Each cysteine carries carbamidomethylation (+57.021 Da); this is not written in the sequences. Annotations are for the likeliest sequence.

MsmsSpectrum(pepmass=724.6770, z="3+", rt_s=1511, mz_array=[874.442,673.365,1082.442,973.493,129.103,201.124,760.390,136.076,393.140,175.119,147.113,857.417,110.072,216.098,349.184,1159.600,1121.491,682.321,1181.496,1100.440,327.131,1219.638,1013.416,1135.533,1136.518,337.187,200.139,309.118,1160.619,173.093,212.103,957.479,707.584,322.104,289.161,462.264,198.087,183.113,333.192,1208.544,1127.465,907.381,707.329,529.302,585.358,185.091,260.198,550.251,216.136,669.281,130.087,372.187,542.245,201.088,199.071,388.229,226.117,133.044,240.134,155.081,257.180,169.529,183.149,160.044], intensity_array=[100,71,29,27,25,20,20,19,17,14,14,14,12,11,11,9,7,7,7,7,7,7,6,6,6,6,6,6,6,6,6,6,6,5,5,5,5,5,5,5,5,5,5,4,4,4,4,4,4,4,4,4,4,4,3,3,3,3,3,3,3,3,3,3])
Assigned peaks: y1 +R 175.119 | y3 +SS 349.184 | y4 +I 462.264 | y6 +PN 673.365 | y6^2 337.187 | y7 +S 760.390 | y8 +N 874.442 | y9 +V 973.493 | y11 +SV 1159.600 | b9 1013.416 | b10 +S 1100.440 | y7-17^2 372.187 | y8-17 857.417 | b2-18 199.071 | b3-18 327.131 | b10-18 1082.442 | b11-18 1181.496 | internal IS-18 183.113 | internal SP 185.091 | internal SQ-18 198.087 | internal IS 201.124 | internal PN 212.103 | internal SQ 216.098 | H immonium 110.072
Peptide: [Acetyl]-SSQDTTDHVSVVNSPNISSR [0.90]
Modified residues: acetylation on the N-terminus
Chemical formula: C87H142N28O37
Intensity explained: 63%
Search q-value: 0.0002
Source protein: Transmembrane protein 268 isoform X1 (412598, A0A7M7GPU8)
Position in protein: 2-21
Order not shown by the fragments: S1-V9, P15-N16

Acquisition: The sample was prepared from Apis mellifera. The study asks why honey bees selected for royal jelly production raise far more queens, focusing on sensory differences in nurse bees. Antennal proteomes of nurse bees from unselected Italian bees and royal jelly bees (3 colonies each) were compared by label-free quantification. Enzyme used for proteolysis: trypsin. Acquired on Q Exactive.